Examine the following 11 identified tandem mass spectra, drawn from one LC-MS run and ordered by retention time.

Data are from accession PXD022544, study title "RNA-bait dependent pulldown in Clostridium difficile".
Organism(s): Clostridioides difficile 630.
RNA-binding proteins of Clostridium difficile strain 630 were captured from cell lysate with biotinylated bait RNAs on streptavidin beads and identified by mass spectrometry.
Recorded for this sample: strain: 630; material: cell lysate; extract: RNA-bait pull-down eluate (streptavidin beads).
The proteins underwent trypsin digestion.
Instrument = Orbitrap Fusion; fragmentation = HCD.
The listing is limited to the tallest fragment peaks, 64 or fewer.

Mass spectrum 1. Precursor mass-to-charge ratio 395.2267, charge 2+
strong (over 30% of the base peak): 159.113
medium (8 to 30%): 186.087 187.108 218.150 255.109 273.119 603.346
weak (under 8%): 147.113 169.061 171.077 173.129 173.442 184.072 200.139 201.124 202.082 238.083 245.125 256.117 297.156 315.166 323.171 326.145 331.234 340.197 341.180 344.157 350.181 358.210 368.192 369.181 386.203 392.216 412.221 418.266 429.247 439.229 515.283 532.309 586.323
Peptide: SVANSIAK [99%]
Formula: C33H60N10O12
Mass error: -0.5 ppm
Protein's organism: Clostridioides difficile
Ions assigned: 147.113: y1, 218.150: y2, 331.234: y3, 418.266: y4, 532.309: y5, 603.346: y6, 187.108: b2, 200.139: y2-H2O, 201.124: y2-NH3, 515.283: y5-NH3, 586.323: y6-NH3, 159.113: a2, 184.072: int NS-H2O, 186.087: int AN, 202.082: int NS, 255.109: int ANS-H2O, 273.119: int ANS, 297.156: int NSI-H2O, 315.166: int NSI, 386.203: int ANSI

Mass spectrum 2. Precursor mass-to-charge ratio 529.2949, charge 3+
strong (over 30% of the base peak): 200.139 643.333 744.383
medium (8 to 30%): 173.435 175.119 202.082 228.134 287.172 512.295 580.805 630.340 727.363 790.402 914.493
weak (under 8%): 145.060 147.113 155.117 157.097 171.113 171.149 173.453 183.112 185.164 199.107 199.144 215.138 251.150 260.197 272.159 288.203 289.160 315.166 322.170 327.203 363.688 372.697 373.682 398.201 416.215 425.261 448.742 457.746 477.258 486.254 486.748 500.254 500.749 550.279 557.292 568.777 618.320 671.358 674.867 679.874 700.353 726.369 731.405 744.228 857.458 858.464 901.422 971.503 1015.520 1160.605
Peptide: NIVVGANKTEYHIK [90%]
Formula: C71H116N20O21
Mass error: +0.3 ppm
Protein's organism: Clostridioides difficile
Ions assigned: 147.113: y1, 260.197: y2, 790.402: y6, 1160.605: y10, 580.805: y10++, 630.340: y11++, 679.874: y12++, 228.134: b2, 327.203: b3, 1015.520: y8-NH3, 200.139: a2
Looks chimeric with: SGGITMSHLR (2+), giving 145.060: b2, 175.119: y1, 202.082: b3, 288.203: y2, 315.166: b4, 416.215: b5, 425.261: y3, 512.295: y4, 643.333: y5, 744.383: y6, 971.503: y9

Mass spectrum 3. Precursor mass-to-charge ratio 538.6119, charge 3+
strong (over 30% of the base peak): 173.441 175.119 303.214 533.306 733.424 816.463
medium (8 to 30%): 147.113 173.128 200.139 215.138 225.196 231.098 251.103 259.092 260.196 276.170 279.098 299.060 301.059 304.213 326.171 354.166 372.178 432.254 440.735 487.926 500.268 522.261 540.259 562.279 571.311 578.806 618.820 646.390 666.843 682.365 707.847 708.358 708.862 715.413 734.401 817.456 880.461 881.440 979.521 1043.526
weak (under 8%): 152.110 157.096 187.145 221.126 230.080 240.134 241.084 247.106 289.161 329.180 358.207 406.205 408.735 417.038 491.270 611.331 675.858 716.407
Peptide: AKEELYM[Oxidation]SLTEKR [99%]
Formula: C69H116N18O24S
Mass error: +0.5 ppm
Protein's organism: Clostridioides difficile
Ions assigned: 175.119: y1, 303.214: y2, 152.110: y2++, 432.254: y3, 533.306: y4, 646.390: y5, 733.424: y6, 880.461: y7, 440.735: y7++, 1043.526: y8, 522.261: y8++, 578.806: y9++, 707.847: y11++, 200.139: b2, 329.180: b3, 571.311: b5, 715.413: y6-H2O, 716.407: y6-NH3, 358.207: y6-H2O++, 816.463: y7-CH4SO, 408.735: y7-CH4SO++, 979.521: y8-CH4SO, 187.145: int LT-CO, 215.138: int LT, 231.098: int TE, 241.084: int EE-H2O, 259.092: int EE, 354.166: int EEL-H2O, 372.178: int EEL

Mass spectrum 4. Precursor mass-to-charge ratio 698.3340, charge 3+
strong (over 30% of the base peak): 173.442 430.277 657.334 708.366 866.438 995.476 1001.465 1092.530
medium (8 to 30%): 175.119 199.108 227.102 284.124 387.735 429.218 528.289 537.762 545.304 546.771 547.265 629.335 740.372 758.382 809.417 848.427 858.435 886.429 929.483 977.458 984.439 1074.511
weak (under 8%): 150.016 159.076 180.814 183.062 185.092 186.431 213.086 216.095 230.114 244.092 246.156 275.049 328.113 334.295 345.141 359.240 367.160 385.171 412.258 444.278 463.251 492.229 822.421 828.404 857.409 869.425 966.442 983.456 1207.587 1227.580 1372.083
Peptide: GSQRVETQDPEGTYDALAR [99%]
Formula: C86H137N27O34
Mass error: -0.9 ppm
Protein's organism: Clostridioides difficile
Ions assigned: 175.119: y1, 246.156: y2, 359.240: y3, 430.277: y4, 545.304: y5, 708.366: y6, 809.417: y7, 866.438: y8, 995.476: y9, 1092.530: y10, 546.771: y10++, 429.218: b4, 528.289: b5, 657.334: b6, 758.382: b7, 886.429: b8, 1001.465: b9, 848.427: y8-H2O, 977.458: y9-H2O, 1074.511: y10-H2O, 537.762: y10-H2O++, 740.372: b7-H2O, 983.456: b9-H2O, 984.439: b9-NH3, 492.229: b9-H2O++, 629.335: a6, 159.076: int GT, 185.092: int DP-CO, 199.108: int PE-CO, 213.086: int DP, 227.102: int PE, 230.114: int TQ, 244.092: int QD, 284.124: int PEG, 345.141: int TQD, 385.171: int PEGT

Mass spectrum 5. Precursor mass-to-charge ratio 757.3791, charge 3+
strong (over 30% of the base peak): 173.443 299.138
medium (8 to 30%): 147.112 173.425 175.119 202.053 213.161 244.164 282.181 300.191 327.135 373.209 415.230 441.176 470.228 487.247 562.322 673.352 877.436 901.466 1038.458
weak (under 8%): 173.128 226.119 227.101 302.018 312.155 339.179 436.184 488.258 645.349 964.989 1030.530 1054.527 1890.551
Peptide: YYNVDKEEVTKDLSVNPEK [90%]
Formula: C100H156N24O36
Mass error: +1.8 ppm
Protein's organism: Clostridioides difficile
Ions assigned: 147.112: y1, 373.209: y3, 487.247: y4, 673.352: y6, 901.466: y8, 327.135: b2, 441.176: b3, 470.228: y4-NH3, 299.138: a2, 282.181: int LSV-H2O, 300.191: int LSV

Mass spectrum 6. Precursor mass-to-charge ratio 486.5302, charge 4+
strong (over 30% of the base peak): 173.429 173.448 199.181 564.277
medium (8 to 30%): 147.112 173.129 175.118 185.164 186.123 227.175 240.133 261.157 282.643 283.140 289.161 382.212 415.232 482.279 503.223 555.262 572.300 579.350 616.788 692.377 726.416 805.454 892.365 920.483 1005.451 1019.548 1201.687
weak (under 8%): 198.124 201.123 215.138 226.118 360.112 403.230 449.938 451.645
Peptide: IILNGKGEVVDIKPYER [90%]
Formula: C88H147N23O26
Mass error: +1.5 ppm
Protein's organism: Clostridioides difficile
Ions assigned: 175.118: y1, 564.277: y4, 282.643: y4++, 692.377: y5, 805.454: y6, 403.230: y6++, 920.483: y7, 1019.548: y8, 227.175: b2, 199.181: a2, 482.279: parent-NH3++++, 186.123: int GK

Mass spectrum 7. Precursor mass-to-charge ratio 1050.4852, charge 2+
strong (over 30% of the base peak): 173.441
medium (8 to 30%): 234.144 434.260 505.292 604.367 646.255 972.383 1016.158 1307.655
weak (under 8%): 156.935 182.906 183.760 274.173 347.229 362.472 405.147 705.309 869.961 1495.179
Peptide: GSM[Oxidation]GTDVEM[Oxidation]QSNNIVASISK [90%]
Formula: C83H142N24O35S2
Mass error: +2.3 ppm
Protein's organism: Clostridioides difficile
Ions assigned: 234.144: y2, 347.229: y3, 434.260: y4, 505.292: y5, 604.367: y6, 1307.655: y12, 646.255: b7-H2O

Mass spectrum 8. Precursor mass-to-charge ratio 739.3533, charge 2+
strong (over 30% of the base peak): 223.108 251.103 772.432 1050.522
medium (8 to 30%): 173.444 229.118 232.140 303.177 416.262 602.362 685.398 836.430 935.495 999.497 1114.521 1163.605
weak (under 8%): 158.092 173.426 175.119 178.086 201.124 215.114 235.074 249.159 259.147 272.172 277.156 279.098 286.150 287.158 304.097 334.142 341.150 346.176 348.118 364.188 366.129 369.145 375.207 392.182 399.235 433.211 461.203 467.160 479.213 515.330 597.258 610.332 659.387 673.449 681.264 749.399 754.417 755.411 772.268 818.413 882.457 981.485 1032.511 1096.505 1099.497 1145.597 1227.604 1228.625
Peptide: SYIDYSM[Oxidation]SVIAGR [99%]
Formula: C64H100N16O22S
Mass error: +0.1 ppm
Protein's organism: Clostridioides difficile
Ions assigned: 175.119: y1, 232.140: y2, 303.177: y3, 416.262: y4, 515.330: y5, 602.362: y6, 749.399: y7, 375.207: y7++, 836.430: y8, 999.497: y9, 1114.521: y10, 1227.604: y11, 251.103: b2, 364.188: b3, 479.213: b4, 158.092: y1-NH3, 215.114: y2-NH3, 286.150: y3-NH3, 399.235: y4-NH3, 685.398: y7-CH4SO, 772.432: y8-CH4SO, 818.413: y8-H2O, 935.495: y9-CH4SO, 981.485: y9-H2O, 1050.522: y10-CH4SO, 1096.505: y10-H2O, 1163.605: y11-CH4SO, 346.176: b3-H2O, 461.203: b4-H2O, 223.108: a2, 201.124: int ID-CO, 229.118: int ID, 235.074: int SM[Oxidation], 249.159: int YI-CO, 277.156: int YI, 279.098: int DY, 334.142: int M[Oxidation]SV, 348.118: int DYS-H2O, 366.129: int DYS, 392.182: int YID

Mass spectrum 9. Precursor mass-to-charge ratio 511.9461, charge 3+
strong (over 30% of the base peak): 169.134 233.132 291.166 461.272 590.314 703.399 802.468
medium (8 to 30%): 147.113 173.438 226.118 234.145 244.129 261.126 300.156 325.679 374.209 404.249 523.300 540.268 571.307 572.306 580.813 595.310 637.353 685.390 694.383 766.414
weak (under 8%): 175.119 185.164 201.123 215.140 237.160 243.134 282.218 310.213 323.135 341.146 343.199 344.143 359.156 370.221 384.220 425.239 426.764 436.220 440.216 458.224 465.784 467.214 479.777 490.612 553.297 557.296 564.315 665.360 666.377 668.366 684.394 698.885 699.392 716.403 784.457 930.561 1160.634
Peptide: M[Oxidation]ILDDKVLEGLGSK [99%]
Formula: C66H116N16O23S
Mass error: +2.9 ppm
Protein's organism: Clostridioides difficile
Ions assigned: 147.113: y1, 234.145: y2, 291.166: y3, 404.249: y4, 461.272: y5, 590.314: y6, 703.399: y7, 802.468: y8, 930.561: y9, 465.784: y9++, 523.300: y10++, 580.813: y11++, 637.353: y12++, 425.239: y12+++, 261.126: b2, 374.209: b3, 572.306: y6-H2O, 685.390: y7-H2O, 343.199: y7-H2O++, 784.457: y8-H2O, 310.213: b3-CH4SO, 540.268: b5-CH4SO, 668.366: b6-CH4SO, 233.132: a2, 490.612: parent-CH4SO+++, 215.140: int LE-CO, 243.134: int LE, 244.129: int DK, 300.156: int LEG, 344.143: int LDD, 359.156: int DDK, 458.224: int DDKV

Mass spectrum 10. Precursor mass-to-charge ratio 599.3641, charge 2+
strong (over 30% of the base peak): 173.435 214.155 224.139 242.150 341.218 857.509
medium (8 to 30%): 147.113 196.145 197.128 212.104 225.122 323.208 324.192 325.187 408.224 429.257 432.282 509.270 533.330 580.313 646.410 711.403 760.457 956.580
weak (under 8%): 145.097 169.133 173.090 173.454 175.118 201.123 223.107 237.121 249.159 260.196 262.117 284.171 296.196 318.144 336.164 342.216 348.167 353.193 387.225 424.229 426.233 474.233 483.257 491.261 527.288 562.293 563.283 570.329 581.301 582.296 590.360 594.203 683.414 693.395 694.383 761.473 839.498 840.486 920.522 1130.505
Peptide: QLVPNLTTAIK [99%]
Formula: C54H96N14O16
Mass error: +0.6 ppm
Protein's organism: Clostridioides difficile
Ions assigned: 147.113: y1, 260.196: y2, 432.282: y4, 533.330: y5, 646.410: y6, 760.457: y7, 857.509: y8, 429.257: y8++, 956.580: y9, 242.150: b2, 341.218: b3, 839.498: y8-H2O, 840.486: y8-NH3, 224.139: b2-H2O, 225.122: b2-NH3, 323.208: b3-H2O, 324.192: b3-NH3, 920.522: b9-H2O, 214.155: a2, 590.360: parent-H2O++, 169.133: int VP-CO, 197.128: int VP, 212.104: int PN, 325.187: int PNL, 387.225: int LTTA, 426.233: int PNLT

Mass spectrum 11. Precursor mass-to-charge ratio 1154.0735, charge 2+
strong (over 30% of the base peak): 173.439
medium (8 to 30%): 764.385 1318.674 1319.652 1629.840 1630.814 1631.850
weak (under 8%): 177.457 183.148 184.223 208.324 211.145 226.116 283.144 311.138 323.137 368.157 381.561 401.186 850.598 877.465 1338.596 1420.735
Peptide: YFFGYPITPQSELPEYLSR [90%]
Formula: C111H155N23O31
Mass error: +2.8 ppm
Protein's organism: Clostridioides difficile
Ions assigned: 764.385: y6, 877.465: y7, 1318.674: y11, 1629.840: y14, 311.138: b2, 283.144: a2, 368.157: int FGY